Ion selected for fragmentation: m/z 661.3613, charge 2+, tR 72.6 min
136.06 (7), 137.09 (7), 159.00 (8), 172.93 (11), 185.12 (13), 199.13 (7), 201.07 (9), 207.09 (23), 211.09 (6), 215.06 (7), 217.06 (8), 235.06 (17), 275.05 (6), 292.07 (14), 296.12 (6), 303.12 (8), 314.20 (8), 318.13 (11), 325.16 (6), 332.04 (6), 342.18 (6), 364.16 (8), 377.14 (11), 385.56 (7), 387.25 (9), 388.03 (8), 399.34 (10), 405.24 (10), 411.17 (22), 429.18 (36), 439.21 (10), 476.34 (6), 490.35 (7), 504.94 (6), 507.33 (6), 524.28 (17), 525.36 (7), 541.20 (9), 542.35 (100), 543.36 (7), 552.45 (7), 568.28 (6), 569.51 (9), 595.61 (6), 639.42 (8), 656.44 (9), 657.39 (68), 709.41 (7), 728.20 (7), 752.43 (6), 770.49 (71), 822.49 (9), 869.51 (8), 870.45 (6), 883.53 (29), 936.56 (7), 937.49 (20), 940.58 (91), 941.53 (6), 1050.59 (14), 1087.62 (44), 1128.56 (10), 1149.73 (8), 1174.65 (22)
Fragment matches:
y1	185.12
y3	429.18
y4	542.35
y5	657.39
y6	770.49
y7	883.53
y8	940.58
y9	1087.62
y10	1174.65
b2	235.06
b4	439.21
y2-H2O	314.20
y5-H2O	639.42
b2-H2O	217.06
b3-H2O	364.16
a2	207.09
a4	411.17
y4-H2O or a5	524.28
y4 isotope	543.36
y8 isotope	941.53
Candidates:
  FSFGLLDLPFR(+10.01) 0.99
Modified residues: a heavy SILAC label on R11
Formula: C59[13C]6H94N10[15N]4O15
Precursor error: -1.9 ppm
Explained intensity: 63%
Bonds covered: 9 of 10
From protein: Structural maintenance of chromosomes flexible hinge domain-containing protein 1 (SMCHD1, A6NHR9)
Protein positions: 826-836
Residues the ladder does not order: P9-F10

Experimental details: Sample source (organism): Homo sapiens. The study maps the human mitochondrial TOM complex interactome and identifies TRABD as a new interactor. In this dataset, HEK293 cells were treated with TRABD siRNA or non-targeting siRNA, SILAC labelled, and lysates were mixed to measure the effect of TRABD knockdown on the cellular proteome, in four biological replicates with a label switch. Digested with trypsin. The spectra come from Orbitrap Ascend, and fragmentation was by HCD. The fragment scans are low resolution (about ±0.5 m/z).